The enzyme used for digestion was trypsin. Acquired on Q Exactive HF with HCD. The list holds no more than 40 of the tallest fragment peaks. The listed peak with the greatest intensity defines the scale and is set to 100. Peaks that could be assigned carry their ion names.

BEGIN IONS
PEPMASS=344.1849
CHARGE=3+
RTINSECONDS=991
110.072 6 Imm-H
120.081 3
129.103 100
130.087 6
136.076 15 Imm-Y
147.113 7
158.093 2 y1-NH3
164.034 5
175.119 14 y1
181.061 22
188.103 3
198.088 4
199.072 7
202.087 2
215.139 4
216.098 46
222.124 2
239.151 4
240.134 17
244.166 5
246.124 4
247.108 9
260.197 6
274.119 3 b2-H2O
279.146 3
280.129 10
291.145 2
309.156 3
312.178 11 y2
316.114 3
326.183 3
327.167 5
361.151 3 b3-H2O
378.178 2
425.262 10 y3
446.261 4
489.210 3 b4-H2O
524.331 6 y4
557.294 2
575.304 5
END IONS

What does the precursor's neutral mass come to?
(m/z − 1.00728) × 3 = 1029.533 Da.

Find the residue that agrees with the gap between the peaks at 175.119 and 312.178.
Here the gap is 137.059, a match for histidine (H) with its residue mass of 137.059.

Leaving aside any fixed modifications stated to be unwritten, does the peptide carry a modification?
No modifications to list.

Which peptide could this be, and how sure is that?
1. QYSQVIHR | almost certain, 98%

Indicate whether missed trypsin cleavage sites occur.
None were missed.